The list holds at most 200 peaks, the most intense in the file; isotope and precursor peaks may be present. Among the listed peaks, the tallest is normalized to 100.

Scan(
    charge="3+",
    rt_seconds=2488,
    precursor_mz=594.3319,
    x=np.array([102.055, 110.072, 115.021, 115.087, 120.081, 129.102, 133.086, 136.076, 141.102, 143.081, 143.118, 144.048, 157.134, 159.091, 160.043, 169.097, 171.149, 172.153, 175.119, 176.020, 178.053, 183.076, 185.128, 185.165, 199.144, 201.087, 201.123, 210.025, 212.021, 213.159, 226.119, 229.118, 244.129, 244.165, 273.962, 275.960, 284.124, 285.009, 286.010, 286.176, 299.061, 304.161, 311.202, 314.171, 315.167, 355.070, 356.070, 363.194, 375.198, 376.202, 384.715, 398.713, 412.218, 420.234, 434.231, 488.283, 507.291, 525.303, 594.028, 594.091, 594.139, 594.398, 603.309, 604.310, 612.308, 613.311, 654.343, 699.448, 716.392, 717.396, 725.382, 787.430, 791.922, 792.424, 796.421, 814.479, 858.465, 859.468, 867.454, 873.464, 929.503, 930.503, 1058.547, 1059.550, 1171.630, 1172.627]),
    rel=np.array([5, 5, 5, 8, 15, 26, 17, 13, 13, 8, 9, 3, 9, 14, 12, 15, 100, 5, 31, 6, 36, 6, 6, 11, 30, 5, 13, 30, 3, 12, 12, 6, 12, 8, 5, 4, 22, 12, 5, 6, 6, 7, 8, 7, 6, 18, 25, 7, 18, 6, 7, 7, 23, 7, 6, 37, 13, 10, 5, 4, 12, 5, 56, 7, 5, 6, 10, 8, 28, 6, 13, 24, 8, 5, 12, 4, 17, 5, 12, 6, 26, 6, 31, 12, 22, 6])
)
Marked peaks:
a_2+ 171.149
y_5+ 603.309
y_4+ 488.283
y_1+ 175.119
y_10+ 1058.547
b_2+ 199.144
y_6+ 716.392
y_9+ 929.503
y_7+ 787.430
internal-PADK 412.218
y_11+ 1171.630
internal-PAD 284.124
y_3+ 375.198
y_8+ 858.465
internal-PA 169.097
internal-PA-CO 141.102
internal-LD-CO 201.123
internal-DK 244.129
y_10+ 13C 1059.550
internal-PADKLE 654.343
internal-PADKL 525.303
internal-AL-CO 157.134
y_15++ 791.922
internal-AA-CO 115.087
internal-AA 143.081
internal-LEA 314.171
y_2+ 304.161
y_5+ 13C 604.310
y_3+ 13C 376.202
internal-AL 185.128
y_9+ 13C 930.503
internal-EA-H2O 183.076
internal-LD 229.118
y_6+ 13C 717.396
y_11+ 13C 1172.627
internal-ADK 315.167
y_8+ 13C 859.468
internal-EA 201.087
a_2+ 13C 172.153
y_15++ 13C 792.424
immonium E 102.055
Hits: {"VVPADKLEAAALDLAER": "near certain, 99%"}
Modified residues: none
Intensity explained: 59%
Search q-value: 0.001
Observed mass: 1779.974 Da

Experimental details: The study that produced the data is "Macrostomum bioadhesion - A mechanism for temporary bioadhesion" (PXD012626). The biological material was derived from Macrostomum lignano. Recorded for this sample: strain: DV1; material: adhesive footprints. Cleavage enzyme: trypsin. Peptides were fragmented with HCD and the spectra were recorded on Q Exactive.